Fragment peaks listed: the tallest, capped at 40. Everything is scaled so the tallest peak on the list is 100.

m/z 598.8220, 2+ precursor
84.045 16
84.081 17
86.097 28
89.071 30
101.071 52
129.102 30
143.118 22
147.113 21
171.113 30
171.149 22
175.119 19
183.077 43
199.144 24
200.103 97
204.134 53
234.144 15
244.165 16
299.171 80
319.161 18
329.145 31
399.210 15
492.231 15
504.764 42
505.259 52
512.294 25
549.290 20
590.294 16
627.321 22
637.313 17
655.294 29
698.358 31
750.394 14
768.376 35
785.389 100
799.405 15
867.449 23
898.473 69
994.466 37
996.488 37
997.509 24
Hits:
* VAQLSADLSHR (confident)
Modifications: none; Chemical formula: C50H85N17O17; Calculated mass: 1195.6309 Da; Precursor mass error: -1.2 ppm; Cleavages seen: 9 of 10; Protein match: Talin-2 (PSYICH_LOCUS14856, A0A9P0D632); Organism: Psylliodes chrysocephalus; Observed mass: 1195.629 Da
Interpreted peaks:
ion	m/z
imm(Q-NH3)	84.045
imm(L/I)	86.097
imm(Q)	101.071
a2	143.118
b2	171.113
y1	175.119
internal-AQ	200.103
b3	299.171
y3	399.210
y9-H2O²⁺	504.764
y9-NH3²⁺	505.259
y4	512.294
y10²⁺	549.290
y5	627.321
y6	698.358
y7	785.389
y8	898.473

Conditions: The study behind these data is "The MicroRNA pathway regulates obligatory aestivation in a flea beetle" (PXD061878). Sample from Psylliodes chrysocephalus. Recorded for this sample: material: whole body, adult females (pool of 4). The digesting enzyme was trypsin. The mass spectrometer used was Q Exactive, with HCD as the fragmentation method.